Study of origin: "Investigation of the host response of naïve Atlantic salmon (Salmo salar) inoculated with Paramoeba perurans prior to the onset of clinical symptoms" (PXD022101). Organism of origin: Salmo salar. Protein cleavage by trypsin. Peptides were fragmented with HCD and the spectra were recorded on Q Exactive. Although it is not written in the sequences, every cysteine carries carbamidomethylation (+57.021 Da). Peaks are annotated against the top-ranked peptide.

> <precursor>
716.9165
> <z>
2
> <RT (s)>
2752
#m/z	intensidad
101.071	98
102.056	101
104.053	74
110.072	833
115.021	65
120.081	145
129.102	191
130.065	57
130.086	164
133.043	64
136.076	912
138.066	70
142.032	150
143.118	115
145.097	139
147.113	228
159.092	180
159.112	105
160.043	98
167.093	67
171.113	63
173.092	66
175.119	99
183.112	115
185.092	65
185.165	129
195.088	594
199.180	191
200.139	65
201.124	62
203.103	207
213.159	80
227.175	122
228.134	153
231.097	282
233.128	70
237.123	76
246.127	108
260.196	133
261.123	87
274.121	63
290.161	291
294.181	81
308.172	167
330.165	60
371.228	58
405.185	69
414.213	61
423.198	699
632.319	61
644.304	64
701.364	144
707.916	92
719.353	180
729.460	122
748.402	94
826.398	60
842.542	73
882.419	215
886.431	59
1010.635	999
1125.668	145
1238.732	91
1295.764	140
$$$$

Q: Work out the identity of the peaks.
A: 110.072 imm(H); 143.118 internal GL-CO; 167.093 a2; 171.113 internal GL; 175.119 y1; 183.112 internal IS-H2O; 195.088 b2; 199.180 internal II-CO; 201.124 internal IS; 227.175 internal II; 290.161 b3-H2O; 308.172 b3; 371.228 internal GIIS; 405.185 b4-H2O; 423.198 b4; 707.916 precursor-H2O++; 729.460 y7; 842.542 y8; 1010.635 y10; 1125.668 y11; 1238.732 y12; 1295.764 y13

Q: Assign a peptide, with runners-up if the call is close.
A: HGLDPAIIAGIISR [firm]

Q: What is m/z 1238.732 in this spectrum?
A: It is y12 at m/z 1238.732: the last 12 residues (LDPAIIAGIISR), charge 1+.

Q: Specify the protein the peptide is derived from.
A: Lysozyme g (lysG, A6PZ97), residues 74 to 87 (shared; other genes: 2).

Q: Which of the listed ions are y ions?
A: y1, y7, y8, y10, y11, y12 and y13.